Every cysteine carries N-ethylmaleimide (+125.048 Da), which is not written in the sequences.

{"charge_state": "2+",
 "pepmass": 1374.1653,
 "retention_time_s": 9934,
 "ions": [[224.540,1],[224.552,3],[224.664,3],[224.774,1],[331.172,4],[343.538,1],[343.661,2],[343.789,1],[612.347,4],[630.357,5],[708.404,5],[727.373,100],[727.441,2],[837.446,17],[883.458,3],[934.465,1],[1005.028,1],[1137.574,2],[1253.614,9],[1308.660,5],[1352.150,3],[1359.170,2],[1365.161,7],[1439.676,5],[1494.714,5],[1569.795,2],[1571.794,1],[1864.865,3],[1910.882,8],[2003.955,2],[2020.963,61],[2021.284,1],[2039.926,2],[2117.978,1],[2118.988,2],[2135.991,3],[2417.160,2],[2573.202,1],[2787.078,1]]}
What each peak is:
| m/z | ion |
|---|---|
| 708.40 | y6 |
| 837.45 | y7 +E |
| 1253.61 | y11 |
| 1439.68 | y13 +GE |
| 1864.87 | y17 |
| 2020.96 | y19 +GV |
| 2135.99 | y20 +N(deam) |
| 2417.16 | y23 +PAL |
| 331.17 | b3 +SSR |
| 612.35 | b6 +PAL |
| 727.37 | b7 +N(deam) |
| 883.46 | b9 +GV |
| 1308.66 | b13 |
| 1494.71 | b15 +GE |
| 1910.88 | b19 |
| 2039.93 | b20 +E |
| 2573.20 | b25 |
| 934.47 | y8-18 |
| 2003.96 | y19-17 |
| 2117.98 | y20-18 |
| 2118.99 | y20-17 |
| 1365.16 | precursor-18(2+) |
First choice: SSRPALN(deam)GVPAQEGEPFGDEALTFTR 0.90
Calculated mass: 2746.3198 Da
Mass error: -1.4 ppm
Intensity explained: 89%
Cleavages seen: 9 of 25
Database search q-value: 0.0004
Source protein: Staphylococcal nuclease domain-containing protein 1 (Tudor-SN, Q9W0S7)
Position in protein: 573-598
Measured neutral mass: 2746.316 Da
Order not shown by the fragments: S1-R3, P4-L6, G8-V9, P10-E13, G14-E15, P16-D19, A21-T25

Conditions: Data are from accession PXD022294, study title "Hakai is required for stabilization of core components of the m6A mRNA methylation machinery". Sample organism: Drosophila melanogaster. The study asks how the E3 ubiquitin ligase Hakai contributes to the m6A mRNA methyltransferase complex in Drosophila S2R+ cells. Proteome analyses compared Hakai-depleted cells with lacZ dsRNA control cells using SILAC forward and reverse label swaps, and label-free proteomes were acquired for control knockdowns. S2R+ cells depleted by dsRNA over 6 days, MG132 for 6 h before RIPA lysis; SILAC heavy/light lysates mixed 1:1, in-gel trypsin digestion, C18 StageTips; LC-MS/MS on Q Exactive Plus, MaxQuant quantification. Proteins were subjected to digestion with trypsin. Fragmentation was carried out by HCD, with Q Exactive Plus as the instrument.